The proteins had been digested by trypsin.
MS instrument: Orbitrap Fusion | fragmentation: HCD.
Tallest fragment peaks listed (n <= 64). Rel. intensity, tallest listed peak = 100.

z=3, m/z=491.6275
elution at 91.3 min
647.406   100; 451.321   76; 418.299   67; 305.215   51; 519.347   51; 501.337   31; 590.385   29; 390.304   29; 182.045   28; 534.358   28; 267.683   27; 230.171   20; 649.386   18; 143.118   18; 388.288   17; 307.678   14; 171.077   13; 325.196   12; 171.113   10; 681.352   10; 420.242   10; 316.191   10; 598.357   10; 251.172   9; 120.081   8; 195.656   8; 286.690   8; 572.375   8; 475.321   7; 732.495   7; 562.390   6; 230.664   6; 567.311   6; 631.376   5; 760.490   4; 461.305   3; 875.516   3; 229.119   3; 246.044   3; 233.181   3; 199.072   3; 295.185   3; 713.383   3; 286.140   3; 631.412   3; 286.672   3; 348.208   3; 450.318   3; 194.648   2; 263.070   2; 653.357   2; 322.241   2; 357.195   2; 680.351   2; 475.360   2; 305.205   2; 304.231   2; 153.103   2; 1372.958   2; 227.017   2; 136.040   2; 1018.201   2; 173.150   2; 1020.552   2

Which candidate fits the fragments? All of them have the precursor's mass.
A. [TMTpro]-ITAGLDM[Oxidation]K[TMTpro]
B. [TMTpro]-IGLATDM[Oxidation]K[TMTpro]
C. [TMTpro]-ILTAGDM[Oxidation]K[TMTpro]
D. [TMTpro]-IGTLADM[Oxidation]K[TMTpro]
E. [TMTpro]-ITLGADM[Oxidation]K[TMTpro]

Option: A; peptide: [TMTpro]-ITAGLDM[Oxidation]K[TMTpro].

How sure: 99%
Peak annotations:
143.118 → int GL-28
171.113 → int GL
229.119 → int LD
263.070 → int DM[Oxidation]
286.140 → int GLD
305.215 → intact tag
325.196 → y3-64(2+)
357.195 → y3(2+)
390.304 → a1
418.299 → b1
451.321 → y1
501.337 → b2-18
519.347 → b2
534.358 → y2-64
562.390 → a3
572.375 → b3-18
590.385 → b3
598.357 → y2
647.406 → b4
649.386 → y3-64
713.383 → y3
732.495 → a5
760.490 → b5
875.516 → b6